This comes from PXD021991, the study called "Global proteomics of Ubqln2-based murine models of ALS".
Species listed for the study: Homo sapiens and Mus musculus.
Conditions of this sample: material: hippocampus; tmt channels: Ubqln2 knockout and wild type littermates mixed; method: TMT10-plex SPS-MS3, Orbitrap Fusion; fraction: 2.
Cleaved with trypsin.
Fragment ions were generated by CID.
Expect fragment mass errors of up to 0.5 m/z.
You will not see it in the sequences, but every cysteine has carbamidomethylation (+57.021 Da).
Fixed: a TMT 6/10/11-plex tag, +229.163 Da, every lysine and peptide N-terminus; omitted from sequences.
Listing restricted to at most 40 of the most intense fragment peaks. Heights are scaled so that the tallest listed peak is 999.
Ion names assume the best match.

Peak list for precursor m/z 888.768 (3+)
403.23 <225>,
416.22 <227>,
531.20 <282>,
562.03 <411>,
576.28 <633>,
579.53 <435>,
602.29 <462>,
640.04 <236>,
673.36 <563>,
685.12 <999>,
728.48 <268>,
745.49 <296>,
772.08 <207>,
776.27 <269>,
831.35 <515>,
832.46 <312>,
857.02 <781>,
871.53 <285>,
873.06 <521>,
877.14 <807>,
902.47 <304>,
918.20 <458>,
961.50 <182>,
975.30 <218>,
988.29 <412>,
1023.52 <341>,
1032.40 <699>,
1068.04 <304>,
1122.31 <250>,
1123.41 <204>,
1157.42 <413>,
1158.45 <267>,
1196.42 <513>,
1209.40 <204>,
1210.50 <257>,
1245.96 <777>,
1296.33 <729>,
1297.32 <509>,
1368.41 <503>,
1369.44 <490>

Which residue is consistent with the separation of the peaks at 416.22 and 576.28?
Spacing 160.06 -> cysteine (C) with carbamidomethylation, residue mass 160.03.

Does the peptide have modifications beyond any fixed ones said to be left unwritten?
The answer is no.

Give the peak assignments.
- y3, 403.23
- y4, 531.20
- y5, 602.29
- y9, 902.47
- y12, 1157.42
- y12(2+), 579.53
- y14, 1368.41
- y14(2+), 685.12
- y15(2+), 728.48
- y16(2+), 772.08
- b2, 416.22
- b3, 576.28
- b7, 918.20
- b8, 975.30
- b10, 1209.40
- b20(2+), 1032.40
- b23(2+), 1196.42
- b24(2+), 1245.96
- b13-H2O(2+), 745.49
- y6 or b4, 673.36
- y8 or b6, 831.35
- b9 or b22-H2O(2+), 1122.31
- y12 M+1, 1158.45
- y14 M+1, 1369.44

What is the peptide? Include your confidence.
SVCPGTSGFSSPNPSAASAAAQEVR 0.99